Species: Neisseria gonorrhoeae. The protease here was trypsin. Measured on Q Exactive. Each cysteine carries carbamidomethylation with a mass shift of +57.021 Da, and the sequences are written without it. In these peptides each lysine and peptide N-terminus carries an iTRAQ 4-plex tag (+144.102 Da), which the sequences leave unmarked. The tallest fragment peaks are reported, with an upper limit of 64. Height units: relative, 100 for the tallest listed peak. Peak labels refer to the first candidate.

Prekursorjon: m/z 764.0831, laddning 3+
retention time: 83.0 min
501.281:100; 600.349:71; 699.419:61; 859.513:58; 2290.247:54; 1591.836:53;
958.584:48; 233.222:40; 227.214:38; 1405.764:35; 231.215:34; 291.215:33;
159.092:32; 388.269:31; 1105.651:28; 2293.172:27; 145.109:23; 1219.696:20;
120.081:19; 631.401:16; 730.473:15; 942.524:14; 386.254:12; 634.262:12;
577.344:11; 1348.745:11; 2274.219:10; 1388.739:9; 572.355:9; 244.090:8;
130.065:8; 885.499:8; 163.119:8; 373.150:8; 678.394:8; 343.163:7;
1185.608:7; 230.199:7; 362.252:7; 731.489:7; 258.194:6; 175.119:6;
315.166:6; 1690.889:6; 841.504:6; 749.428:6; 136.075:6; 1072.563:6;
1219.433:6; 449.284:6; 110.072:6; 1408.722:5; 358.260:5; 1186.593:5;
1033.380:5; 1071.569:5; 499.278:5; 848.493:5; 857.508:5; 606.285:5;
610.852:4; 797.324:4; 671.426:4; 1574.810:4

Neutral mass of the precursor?
The value is 2289.227 Da, the product of (m/z − 1.00728) and 3.

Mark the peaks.
291.215 (y1 +K), 388.269 (y2 +P), 631.401 (y4 +SR), 730.473 (y5 +V), 859.513 (y6 +E), 958.584 (y7 +V), 1105.651 (y8 +F), 1219.696 (y9 +N), 1348.745 (y10 +E), 1405.764 (y11 +G), 1591.836 (y12 +W), 258.194 (b1 +I), 386.254 (b3 +GA), 501.281 (b4 +D), 600.349 (b5 +V), 699.419 (b6 +V), 885.499 (b7 +W), 942.524 (b8 +G), 1071.569 (b9 +E), 1185.608 (b10 +N), 841.504 (y6-H2O), 1388.739 (y11-NH3), 1574.810 (y12-NH3), 230.199 (a1), 358.260 (a3), 572.355 (a5), 671.426 (a6), 857.508 (a7), 2290.247 (parent), 343.163 (internal-GADV), 373.150 (internal-WGE), 120.081 (immonium F), 159.092 (immonium W), 145.109 (intact tag)

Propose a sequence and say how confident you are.
IGADVVWGENFVEVSRPK (prob. 99%)

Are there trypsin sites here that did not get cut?
No site was missed.